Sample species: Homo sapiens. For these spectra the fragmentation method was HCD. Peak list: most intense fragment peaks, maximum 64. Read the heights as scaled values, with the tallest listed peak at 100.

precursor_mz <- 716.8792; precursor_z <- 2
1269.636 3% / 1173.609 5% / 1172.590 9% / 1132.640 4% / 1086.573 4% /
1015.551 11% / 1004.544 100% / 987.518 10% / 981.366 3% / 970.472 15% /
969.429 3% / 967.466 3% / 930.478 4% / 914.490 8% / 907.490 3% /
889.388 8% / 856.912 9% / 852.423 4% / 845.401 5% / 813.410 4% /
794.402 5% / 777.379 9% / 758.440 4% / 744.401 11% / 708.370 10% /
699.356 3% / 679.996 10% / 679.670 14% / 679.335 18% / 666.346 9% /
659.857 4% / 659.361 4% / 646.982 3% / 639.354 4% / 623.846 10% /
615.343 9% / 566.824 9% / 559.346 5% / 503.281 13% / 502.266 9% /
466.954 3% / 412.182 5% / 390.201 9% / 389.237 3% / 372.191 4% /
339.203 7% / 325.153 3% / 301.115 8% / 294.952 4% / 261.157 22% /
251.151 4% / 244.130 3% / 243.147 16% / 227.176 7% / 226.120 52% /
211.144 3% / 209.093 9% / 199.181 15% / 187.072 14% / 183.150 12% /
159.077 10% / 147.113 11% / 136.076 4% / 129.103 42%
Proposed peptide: DANKPIQYLENK [99%]
Calculated mass: 1431.7358 Da; Backbone bonds with an ion: 11 of 11; Protein's organism: Homo sapiens
Assignments: 1004.544 [y8]; 129.103 [y1-18]; 261.157 [y2]; 243.147 [y2-18]; 187.072 [b2]; 503.281 [y4]; 183.150 [internal-PI-28]; 147.113 [y1]; 623.846 [y10(2+)]; 159.077 [a2]; 987.518 [y8-17]; 708.370 [precursor-17(2+)]; 390.201 [y3]; 502.266 [internal-PIQY]; 1172.590 [b10]; 666.346 [y5]; 777.379 [y6-17]; 566.824 [y9(2+)]; 301.115 [b3]; 339.203 [internal-PIQ]; 412.182 [b4-17]; 794.402 [y6]; 659.857 [y11(2+) M+1]; 930.478 [b8]; 372.191 [y3-18]; 659.361 [y11(2+)]; 136.076 [imm Y]; 1132.640 [y9]; 639.354 [b6]; 907.490 [y7]; 244.130 [y2-17]; 211.144 [internal-PI]